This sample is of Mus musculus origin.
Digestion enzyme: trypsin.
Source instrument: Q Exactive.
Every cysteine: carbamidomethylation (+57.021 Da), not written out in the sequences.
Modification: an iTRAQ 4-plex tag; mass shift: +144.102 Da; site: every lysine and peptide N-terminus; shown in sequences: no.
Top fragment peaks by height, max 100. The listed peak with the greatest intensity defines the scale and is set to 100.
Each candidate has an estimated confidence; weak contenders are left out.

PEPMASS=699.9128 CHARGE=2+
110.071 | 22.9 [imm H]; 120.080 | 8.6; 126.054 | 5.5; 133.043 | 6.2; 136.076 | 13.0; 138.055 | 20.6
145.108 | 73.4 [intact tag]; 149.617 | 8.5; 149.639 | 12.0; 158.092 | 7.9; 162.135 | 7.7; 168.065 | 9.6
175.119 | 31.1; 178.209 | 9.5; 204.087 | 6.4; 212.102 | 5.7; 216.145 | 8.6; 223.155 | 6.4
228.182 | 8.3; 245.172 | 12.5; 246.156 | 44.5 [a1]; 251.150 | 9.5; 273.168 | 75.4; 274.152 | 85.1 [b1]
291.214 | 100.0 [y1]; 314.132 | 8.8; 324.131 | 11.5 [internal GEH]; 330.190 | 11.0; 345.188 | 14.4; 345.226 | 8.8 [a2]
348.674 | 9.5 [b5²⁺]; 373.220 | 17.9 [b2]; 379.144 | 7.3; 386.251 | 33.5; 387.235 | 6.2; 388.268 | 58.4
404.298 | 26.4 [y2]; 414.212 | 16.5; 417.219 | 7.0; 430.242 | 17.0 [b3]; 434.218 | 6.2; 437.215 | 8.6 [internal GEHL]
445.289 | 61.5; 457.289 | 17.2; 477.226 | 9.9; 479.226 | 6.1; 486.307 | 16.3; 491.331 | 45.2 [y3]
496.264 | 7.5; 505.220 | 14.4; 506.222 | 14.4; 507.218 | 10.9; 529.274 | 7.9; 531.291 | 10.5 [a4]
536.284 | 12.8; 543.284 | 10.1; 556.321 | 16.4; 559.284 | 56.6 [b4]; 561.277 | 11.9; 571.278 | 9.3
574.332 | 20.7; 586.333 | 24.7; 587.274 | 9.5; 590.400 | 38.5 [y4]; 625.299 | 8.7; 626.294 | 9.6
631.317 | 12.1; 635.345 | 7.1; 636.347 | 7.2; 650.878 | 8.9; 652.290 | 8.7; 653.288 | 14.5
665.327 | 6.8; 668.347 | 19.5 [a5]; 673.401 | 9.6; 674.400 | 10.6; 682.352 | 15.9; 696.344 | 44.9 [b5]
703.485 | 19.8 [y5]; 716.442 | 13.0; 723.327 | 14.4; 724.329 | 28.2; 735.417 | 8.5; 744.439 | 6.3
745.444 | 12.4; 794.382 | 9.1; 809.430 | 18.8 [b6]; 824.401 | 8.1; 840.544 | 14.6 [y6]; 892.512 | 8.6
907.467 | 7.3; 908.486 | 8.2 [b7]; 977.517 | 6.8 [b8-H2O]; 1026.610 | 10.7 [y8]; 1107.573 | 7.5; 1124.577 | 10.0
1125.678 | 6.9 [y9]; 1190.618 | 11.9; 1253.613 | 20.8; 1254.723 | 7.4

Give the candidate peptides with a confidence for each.
EVGEHLVSIK (firm)